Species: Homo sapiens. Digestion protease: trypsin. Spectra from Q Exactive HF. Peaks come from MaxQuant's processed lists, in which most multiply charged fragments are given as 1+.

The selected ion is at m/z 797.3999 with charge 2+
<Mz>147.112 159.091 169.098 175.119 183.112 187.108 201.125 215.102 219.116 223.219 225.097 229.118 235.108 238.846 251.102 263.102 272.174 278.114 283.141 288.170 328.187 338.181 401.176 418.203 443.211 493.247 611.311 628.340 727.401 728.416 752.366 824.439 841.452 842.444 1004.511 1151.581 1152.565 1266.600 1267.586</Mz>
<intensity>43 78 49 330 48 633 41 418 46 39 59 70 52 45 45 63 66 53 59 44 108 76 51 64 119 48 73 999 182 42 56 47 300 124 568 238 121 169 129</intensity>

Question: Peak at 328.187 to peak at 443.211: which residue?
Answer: Gap of 115.024 observed, consistent with residue mass 115.027 for aspartate (D).

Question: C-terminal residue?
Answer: Residue: arginine (R).

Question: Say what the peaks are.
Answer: 175.12 y1 | 187.11 a2 | 201.13 int LD-CO | 215.10 b2 | 229.12 int LD | 235.11 int DF-CO | 263.10 int DF | 278.11 int YN | 328.19 b3 | 401.18 y3-NH3 | 418.20 y3 | 443.21 b4 | 611.31 y5-NH3 | 628.34 y5 | 727.40 y6 | 841.45 y7 | 1004.51 y8 | 1151.58 y9 | 1266.60 y10

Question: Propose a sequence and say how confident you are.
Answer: DVLDFYNVPIQDR, probability 0.99

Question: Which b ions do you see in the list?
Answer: b2, b3 and b4.

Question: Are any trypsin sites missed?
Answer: The peptide contains none.

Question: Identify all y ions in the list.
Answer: y1, y3, y5, y6, y7, y8, y9 and y10.

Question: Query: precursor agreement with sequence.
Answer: Using the theoretical m/z of 797.3990, one obtains an error of +1.1 ppm.